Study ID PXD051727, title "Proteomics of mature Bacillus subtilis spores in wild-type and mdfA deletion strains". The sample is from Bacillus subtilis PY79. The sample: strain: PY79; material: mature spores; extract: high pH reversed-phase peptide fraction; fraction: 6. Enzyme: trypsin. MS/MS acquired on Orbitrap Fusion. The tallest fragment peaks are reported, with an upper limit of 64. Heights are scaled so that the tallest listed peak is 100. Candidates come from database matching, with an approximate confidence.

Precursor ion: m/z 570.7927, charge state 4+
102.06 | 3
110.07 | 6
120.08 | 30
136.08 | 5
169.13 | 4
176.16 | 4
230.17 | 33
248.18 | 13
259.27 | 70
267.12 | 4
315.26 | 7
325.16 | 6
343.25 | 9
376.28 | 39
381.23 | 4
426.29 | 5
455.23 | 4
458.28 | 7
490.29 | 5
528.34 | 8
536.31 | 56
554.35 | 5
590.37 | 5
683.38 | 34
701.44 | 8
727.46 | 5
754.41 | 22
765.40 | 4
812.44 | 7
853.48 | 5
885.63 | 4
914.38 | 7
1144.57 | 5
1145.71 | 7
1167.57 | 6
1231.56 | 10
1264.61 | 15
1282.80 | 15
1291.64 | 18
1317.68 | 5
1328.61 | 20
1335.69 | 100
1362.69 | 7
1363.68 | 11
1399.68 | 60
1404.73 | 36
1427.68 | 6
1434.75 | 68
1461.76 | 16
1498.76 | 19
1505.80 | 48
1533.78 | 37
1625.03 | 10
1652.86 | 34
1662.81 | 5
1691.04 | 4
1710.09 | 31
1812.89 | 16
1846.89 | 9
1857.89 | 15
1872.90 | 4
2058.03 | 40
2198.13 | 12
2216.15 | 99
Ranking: no reliable match
Precursor neutral mass: 2279.142 Da